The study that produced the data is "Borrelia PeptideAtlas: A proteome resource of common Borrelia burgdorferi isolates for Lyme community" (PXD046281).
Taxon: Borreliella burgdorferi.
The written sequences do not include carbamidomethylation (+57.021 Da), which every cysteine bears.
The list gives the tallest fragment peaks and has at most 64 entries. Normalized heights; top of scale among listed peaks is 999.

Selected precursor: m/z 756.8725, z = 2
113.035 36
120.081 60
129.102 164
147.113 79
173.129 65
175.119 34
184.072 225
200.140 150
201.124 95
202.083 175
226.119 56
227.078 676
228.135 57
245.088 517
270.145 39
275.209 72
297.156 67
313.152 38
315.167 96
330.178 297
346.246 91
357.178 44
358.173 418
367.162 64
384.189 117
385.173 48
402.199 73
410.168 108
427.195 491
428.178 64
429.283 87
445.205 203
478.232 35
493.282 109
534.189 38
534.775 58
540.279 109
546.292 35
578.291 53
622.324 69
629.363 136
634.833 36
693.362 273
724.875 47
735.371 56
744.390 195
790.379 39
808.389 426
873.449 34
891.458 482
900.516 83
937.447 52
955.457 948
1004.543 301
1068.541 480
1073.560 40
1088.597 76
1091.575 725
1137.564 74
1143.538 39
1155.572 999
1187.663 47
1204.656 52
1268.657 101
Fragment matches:
| m/z | ion |
|---|---|
| 147.11 | y1 +K |
| 275.21 | y2 +K |
| 346.25 | y3 +A |
| 493.28 | y4 +M[Oxidation] |
| 622.32 | y5 +E |
| 693.36 | y6 +A |
| 808.39 | y7 +D |
| 955.46 | y8 +F |
| 478.23 | y8++ |
| 1068.54 | y9 +L |
| 534.78 | y9++ |
| 1155.57 | y10 +S |
| 578.29 | y10++ |
| 1268.66 | y11 +L |
| 634.83 | y11++ |
| 129.10 | y1-H2O |
| 429.28 | y4-CH4SO |
| 629.36 | y6-CH4SO |
| 744.39 | y7-CH4SO |
| 790.38 | y7-H2O |
| 891.46 | y8-CH4SO |
| 937.45 | y8-H2O |
| 1004.54 | y9-CH4SO |
| 1091.58 | y10-CH4SO |
| 1137.56 | y10-H2O |
| 546.29 | y10-CH4SO++ |
| 1204.66 | y11-CH4SO |
| 724.88 | precursor-CH4SO++ |
| 173.13 | int(LS-CO) |
| 200.14 | int(AK) |
| 201.12 | int(LS) |
| 120.08 | F immonium |
Sequence: [Acetyl]-SN[Deamidated]LSLFDAEM[Oxidation]AKK, 0.90
Modifications: acetylation on the N-terminus, deamidation on N2 and oxidation on M10 | Theoretical neutral mass: 1511.7178 Da | Precursor mass error: +8.4 ppm | Bond coverage: 11 of 12 | Neutral mass: 1511.730 Da | Stretches of unproven order: S1-N2